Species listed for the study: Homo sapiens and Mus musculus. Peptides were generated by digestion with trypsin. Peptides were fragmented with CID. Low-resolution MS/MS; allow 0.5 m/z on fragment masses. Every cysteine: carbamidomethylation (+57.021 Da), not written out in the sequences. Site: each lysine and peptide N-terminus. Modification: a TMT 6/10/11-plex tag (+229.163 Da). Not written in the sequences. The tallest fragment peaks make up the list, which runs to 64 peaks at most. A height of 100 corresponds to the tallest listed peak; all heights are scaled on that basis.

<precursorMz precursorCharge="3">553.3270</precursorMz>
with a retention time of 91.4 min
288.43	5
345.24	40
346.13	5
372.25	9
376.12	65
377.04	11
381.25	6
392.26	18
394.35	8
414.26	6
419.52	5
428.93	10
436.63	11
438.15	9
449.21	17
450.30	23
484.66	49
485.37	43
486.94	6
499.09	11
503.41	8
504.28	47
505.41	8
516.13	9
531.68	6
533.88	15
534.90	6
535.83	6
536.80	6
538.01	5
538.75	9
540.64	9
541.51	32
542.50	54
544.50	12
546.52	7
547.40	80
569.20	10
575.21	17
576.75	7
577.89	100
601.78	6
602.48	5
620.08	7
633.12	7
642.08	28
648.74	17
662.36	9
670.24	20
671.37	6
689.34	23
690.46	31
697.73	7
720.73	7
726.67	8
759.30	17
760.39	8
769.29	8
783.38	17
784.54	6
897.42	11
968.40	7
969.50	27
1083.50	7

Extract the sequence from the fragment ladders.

Neutral precursor mass: 1656.959 Da, from m/z 553.3270 at charge 3+.

The y series is read from the C-terminus and starts from water plus a proton (19.018):
y1 376.12: +357.10 = K(+229.16)
y2 504.28: +128.16 = Q
y3 575.21: +70.93 = A
y4 690.46: +115.25 = D
Remainder from the last y ion to MH+: 967.51 = an unread stretch

b series, read from the N-terminus, starting from a proton (1.007):
b ion 670.24: +669.23 = an unread stretch
b ion 783.38: +113.14 = L/I
b ion 897.42: +114.04 = N
b ion 968.40: +70.98 = A
b ion 1083.50: +115.10 = D
The last b ion falls 556.46 short of MH+ minus water, which corresponds to an unread stretch

Sequence with mass gaps: <gap 669.23>LNADAQK. L stands for leucine or isoleucine, which have the same mass.

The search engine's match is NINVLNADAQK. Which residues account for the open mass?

669.23 = [TMT6plex]-NINV (calculated 669.401)
Its calculated mass is 1656.956 Da, and the precursor gives 1656.959.

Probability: 99%
Fragment annotation:
- 577.89: b9++
- 547.40: prec-H2O+++
- 376.12: y1
- 542.50: b8++
- 484.66: b7++
- 504.28: y2
- 690.46: y4
- 642.08: b10++
- 670.24: b4
- 392.26: b5++
- 783.38: b5
- 575.21: y3
- 449.21: b6++
- 544.50: y8++
- 377.04: y1 isotope
- 897.42: b6
- 438.15: y6++
- 372.25: y5-H2O++
- 505.41: y2 isotope
- 1083.50: b8
- 968.40: b7
- 784.54: b5 isotope
- 671.37: b4 isotope
- 381.25: y5++